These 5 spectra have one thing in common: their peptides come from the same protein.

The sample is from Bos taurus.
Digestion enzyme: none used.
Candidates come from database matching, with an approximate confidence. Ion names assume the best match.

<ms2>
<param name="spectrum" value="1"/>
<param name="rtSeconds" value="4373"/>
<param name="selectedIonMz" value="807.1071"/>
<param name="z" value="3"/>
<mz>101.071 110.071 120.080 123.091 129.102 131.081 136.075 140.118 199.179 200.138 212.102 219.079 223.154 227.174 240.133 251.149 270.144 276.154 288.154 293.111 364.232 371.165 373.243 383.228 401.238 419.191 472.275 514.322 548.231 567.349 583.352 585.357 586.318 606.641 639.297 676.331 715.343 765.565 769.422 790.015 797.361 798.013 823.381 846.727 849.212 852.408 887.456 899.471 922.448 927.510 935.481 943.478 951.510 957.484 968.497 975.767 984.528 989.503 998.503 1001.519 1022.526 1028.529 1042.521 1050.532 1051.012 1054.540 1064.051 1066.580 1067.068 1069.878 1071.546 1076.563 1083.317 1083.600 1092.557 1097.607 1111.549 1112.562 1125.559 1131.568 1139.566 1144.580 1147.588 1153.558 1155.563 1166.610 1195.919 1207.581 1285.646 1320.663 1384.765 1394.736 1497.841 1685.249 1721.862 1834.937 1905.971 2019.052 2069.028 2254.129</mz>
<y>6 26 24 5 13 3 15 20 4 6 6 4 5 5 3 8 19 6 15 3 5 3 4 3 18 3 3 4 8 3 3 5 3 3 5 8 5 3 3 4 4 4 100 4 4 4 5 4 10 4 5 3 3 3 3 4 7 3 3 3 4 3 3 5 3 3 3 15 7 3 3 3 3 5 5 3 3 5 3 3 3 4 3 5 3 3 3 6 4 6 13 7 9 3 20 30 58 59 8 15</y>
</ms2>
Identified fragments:
Imm-Y	136.075
int. II-CO	199.179
int. II	227.174
b3-H2O+	270.144
y2+	276.154
b3+	288.154
a4+	373.243
b4-H2O+	383.228
b4+	401.238
int. PSYA	419.191
b5+	514.322
int. PSYAE	548.231
b6-H2O+	567.349
b6+	585.357
y5+	639.297
int. PSYAEK	676.331
y7+	823.381
y8+	922.448
y19-NH3++	1001.519
b21-NH3++	1064.051
y20++	1066.580
y10+	1092.557
y11+	1207.581
y12+	1320.663
b14+	1384.765
b15+	1497.841
y16+	1721.862
y17+	1834.937
y18+	1905.971
y19+	2019.052
Proposed peptide: SSIIIALTDGKLDGLVPSYAEKE [almost certain, 99%]

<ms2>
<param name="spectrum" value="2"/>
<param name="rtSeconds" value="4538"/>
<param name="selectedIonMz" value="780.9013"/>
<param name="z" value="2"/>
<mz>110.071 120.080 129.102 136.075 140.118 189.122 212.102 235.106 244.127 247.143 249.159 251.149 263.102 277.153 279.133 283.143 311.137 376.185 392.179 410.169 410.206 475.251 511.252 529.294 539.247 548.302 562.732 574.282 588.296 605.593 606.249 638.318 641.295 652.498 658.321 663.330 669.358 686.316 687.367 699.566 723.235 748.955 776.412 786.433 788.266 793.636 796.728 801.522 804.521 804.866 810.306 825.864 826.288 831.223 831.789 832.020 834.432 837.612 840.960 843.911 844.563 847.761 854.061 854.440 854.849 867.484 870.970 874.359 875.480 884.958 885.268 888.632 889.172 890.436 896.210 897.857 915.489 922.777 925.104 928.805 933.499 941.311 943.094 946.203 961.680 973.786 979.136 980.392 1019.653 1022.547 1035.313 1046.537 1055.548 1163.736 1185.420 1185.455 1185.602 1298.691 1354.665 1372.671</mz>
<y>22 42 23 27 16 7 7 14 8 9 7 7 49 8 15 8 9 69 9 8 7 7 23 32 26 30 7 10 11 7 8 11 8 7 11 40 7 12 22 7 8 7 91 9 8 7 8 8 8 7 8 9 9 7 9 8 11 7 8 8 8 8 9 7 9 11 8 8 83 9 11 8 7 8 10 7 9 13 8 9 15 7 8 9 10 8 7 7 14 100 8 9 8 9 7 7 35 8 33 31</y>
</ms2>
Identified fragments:
Imm-F	120.080
Imm-Y	136.075
y2+	189.122
a2+	235.106
int. DK	244.127
int. FV	247.143
int. LY-CO	249.159
b2+	263.102
int. LY	277.153
int. YF-CO	283.143
int. YF	311.137
b3+	376.185
int. DLY	392.179
int. YFV	410.206
int. FVLD	475.251
a4+	511.252
b4+	539.247
y6+	548.302
a5+	658.321
y7+	663.330
b5+	686.316
y8+	776.412
y9+	875.480
y10+	1022.547
y11+	1185.602
y12+	1298.691
b12-H2O+	1354.665
b12+	1372.671
Proposed peptide: FDLYFVLDKSGSVA [almost certain, 99%]

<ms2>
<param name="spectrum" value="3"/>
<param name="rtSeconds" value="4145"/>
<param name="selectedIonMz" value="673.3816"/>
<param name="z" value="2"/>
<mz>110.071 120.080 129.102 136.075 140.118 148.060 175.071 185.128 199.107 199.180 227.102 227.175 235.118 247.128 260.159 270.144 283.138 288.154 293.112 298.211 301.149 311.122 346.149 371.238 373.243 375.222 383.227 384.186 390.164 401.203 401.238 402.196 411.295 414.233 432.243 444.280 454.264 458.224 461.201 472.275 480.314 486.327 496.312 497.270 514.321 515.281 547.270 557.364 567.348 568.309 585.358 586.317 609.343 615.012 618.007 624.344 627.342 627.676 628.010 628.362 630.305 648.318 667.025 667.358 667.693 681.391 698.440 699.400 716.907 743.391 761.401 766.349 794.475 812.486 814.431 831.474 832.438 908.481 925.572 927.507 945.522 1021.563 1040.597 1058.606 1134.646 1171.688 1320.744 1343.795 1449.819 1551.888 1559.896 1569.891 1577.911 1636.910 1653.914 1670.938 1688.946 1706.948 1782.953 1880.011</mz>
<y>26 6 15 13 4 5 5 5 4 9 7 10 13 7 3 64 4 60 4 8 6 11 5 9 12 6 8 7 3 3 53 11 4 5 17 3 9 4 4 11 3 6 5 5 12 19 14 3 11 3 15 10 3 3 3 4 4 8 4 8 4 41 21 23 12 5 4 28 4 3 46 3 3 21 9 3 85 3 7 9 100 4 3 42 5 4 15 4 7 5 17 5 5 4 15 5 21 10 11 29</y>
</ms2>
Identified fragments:
b2+	175.071
int. IA	185.128
int. II-CO	199.180
int. II	227.175
y2+	247.128
a3+	260.159
b3-H2O+	270.144
b3+	288.154
int. IIA	298.211
int. DGK	301.149
a4+	373.243
y3+	375.222
b4-H2O+	383.227
int. ALTD	401.203
b4+	401.238
int. TDGK	402.196
int. IIIA	411.295
y4-H2O+	414.233
y4+	432.243
a5+	486.327
b5-H2O+	496.312
b5+	514.321
y5+	547.270
a6+	557.364
b6-H2O+	567.348
b6+	585.358
y6-H2O+	630.305
y6+	648.318
b7+	698.440
y7-H2O+	743.391
y7+	761.401
y8-H2O+	814.431
y8+	832.438
y9-H2O+	927.507
y9+	945.522
y10-H2O+	1040.597
y10+	1058.606
y11+	1171.688
Proposed peptide: SSIIIALTDGKLD [almost certain, 99%]
Likely interfering peptide: HPEYAVSVLLRLAKEYE/3 at m/z 673.03, with y1+ 148.060, b2+ 235.118, y2+ 311.122, y7+ 908.481, y8+ 1021.563, y9+ 1134.646, y11+ 1320.744, b13+ 1449.819, b14+ 1577.911, y14+ 1653.914, b15+ 1706.948, y15+ 1782.953, y16+ 1880.011

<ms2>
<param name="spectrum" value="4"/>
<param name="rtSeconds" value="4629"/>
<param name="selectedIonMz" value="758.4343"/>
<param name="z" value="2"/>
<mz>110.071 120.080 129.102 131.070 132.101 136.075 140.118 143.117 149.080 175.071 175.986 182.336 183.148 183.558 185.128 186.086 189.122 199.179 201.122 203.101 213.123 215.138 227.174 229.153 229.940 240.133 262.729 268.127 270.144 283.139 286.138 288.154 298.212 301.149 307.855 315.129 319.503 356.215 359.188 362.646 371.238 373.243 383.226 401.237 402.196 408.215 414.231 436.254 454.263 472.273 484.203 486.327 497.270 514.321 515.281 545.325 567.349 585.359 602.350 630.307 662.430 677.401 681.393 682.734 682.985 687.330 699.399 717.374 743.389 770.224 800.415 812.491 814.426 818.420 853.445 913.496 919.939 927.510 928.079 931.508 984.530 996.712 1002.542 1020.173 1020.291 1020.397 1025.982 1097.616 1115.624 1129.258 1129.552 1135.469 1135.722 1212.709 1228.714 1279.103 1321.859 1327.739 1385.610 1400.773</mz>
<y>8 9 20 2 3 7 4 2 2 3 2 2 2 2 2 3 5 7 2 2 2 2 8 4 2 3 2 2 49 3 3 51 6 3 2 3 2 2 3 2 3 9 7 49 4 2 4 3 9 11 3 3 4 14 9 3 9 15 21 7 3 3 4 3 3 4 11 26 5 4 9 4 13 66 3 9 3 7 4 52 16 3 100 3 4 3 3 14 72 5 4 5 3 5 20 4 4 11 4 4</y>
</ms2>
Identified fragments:
y1+	132.101
b2+	175.071
int. IA	185.128
y2+	189.122
int. II-CO	199.179
int. SI	201.122
int. LT	215.138
int. II	227.174
b3-H2O+	270.144
y3-H2O+	286.138
b3+	288.154
int. IIA	298.212
int. DGK	301.149
y7++	359.188
a4+	373.243
b4-H2O+	383.226
b4+	401.237
int. TDGK	402.196
int. DGKL	414.231
a5+	486.327
b5+	514.321
y5+	545.325
b6-H2O+	567.349
b6+	585.359
y6+	602.350
y7+	717.374
y8-H2O+	800.415
y8+	818.420
y9-H2O+	913.496
y9+	931.508
y10-H2O+	984.530
y10+	1002.542
y11-H2O+	1097.616
y11+	1115.624
b12+	1212.709
y12+	1228.714
b13+	1327.739
Proposed peptide: SSIIIALTDGKLDGL [almost certain, 99%]

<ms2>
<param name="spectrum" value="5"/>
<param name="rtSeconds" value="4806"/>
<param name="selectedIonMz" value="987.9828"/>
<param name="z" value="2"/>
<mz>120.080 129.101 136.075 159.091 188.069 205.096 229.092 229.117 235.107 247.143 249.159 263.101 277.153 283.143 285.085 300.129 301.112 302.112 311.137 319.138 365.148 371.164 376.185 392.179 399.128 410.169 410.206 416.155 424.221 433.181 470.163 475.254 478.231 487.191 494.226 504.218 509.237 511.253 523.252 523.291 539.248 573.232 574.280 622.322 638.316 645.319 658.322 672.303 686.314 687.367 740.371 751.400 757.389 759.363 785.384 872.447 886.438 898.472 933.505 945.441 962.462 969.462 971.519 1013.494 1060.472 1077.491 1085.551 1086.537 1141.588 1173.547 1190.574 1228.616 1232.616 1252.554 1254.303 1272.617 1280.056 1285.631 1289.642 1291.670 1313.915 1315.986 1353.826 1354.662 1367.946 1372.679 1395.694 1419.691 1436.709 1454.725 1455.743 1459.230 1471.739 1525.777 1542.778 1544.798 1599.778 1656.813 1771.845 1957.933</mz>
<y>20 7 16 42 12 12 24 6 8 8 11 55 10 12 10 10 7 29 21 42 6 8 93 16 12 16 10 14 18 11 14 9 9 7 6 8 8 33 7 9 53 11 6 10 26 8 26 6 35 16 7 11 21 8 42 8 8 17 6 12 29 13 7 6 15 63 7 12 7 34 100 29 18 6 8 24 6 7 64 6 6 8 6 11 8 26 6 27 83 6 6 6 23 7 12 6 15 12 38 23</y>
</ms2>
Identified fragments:
Imm-F	120.080
Imm-Y	136.075
Imm-W	159.091
y1+	205.096
int. NN	229.092
int. DL	229.117
a2+	235.107
int. FV	247.143
int. LY-CO	249.159
b2+	263.101
int. LY	277.153
int. YF-CO	283.143
int. ANN	300.129
y2-NH3+	302.112
int. YF	311.137
y2+	319.138
b3+	376.185
int. DLY	392.179
int. YFV	410.206
y3-NH3+	416.155
int. LYF	424.221
y3+	433.181
int. FVLD	475.254
y4-NH3+	487.191
y4+	504.218
a4+	511.253
int. LYFV	523.291
b4+	539.248
y12++	645.319
a5+	658.322
y6-H2O+	672.303
b5+	686.314
a6+	757.389
b6+	785.384
b7+	898.472
y9-NH3+	945.441
y9+	962.462
b8+	1013.494
y10-NH3+	1060.472
y10+	1077.491
b9+	1141.588
y11-NH3+	1173.547
y11+	1190.574
b10+	1228.616
y12-NH3+	1272.617
b11+	1285.631
y12+	1289.642
b12-H2O+	1354.662
b12+	1372.679
y13-NH3+	1419.691
y13+	1436.709
b13-NH3+	1454.725
b13+	1471.739
b14+	1542.778
y14+	1599.778
b15+	1656.813
Proposed peptide: FDLYFVLDKSGSVANNW [almost certain, 99%]

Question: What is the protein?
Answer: Anthrax toxin receptor (ANTXR2, A0AAA9RZM4).

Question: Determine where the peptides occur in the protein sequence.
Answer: FDLYFVLDKSGSVA (43-56), FDLYFVLDKSGSVANNW (43-59), SSIIIALTDGKLD (140-152), SSIIIALTDGKLDGL (140-154), SSIIIALTDGKLDGLVPSYAEKE (140-162).

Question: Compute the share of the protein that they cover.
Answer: Coverage 8% (40/516 residues).